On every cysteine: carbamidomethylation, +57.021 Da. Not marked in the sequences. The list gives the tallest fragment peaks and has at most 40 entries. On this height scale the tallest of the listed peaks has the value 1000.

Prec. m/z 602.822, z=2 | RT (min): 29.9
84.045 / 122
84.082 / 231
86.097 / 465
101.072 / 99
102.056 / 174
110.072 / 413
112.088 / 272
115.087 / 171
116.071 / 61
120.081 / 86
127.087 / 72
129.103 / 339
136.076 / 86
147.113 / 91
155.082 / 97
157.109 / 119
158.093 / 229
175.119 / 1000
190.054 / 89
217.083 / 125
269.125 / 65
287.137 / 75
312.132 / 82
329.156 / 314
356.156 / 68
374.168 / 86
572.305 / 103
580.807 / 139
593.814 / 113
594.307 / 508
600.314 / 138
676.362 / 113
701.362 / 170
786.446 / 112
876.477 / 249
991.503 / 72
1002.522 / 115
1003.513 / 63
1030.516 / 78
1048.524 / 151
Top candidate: RGDTVATLSER
Match confidence: very strong
PTMs: none; Matched intensity: 67%; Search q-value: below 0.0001; Organism: Homo sapiens; Residues whose order the peaks leave open: T4-V5, L8-E10
Assigned peaks:
mz,ion
175.119,y1 +R
676.362,y6
876.477,y8 +TV
991.503,y9 +D
1048.524,y10 +G
329.156,b3 +RGD
600.314,b6 +TVA
701.362,b7 +T
1030.516,b10 +LSE
157.109,y1-18
158.093,y1-17
287.137,y2-17
374.168,y3-17
312.132,b3-17
1002.522,a10
593.814,prec-18^2
594.307,prec-17^2
217.083,DT internal
84.045,immonium E-18
86.097,immonium L/I
102.056,immonium E
112.088,immonium R-17

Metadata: In terms of species, the sample is from Homo sapiens. The sample was digested using trypsin. Note that the data were acquired on Q Exactive with HCD fragmentation.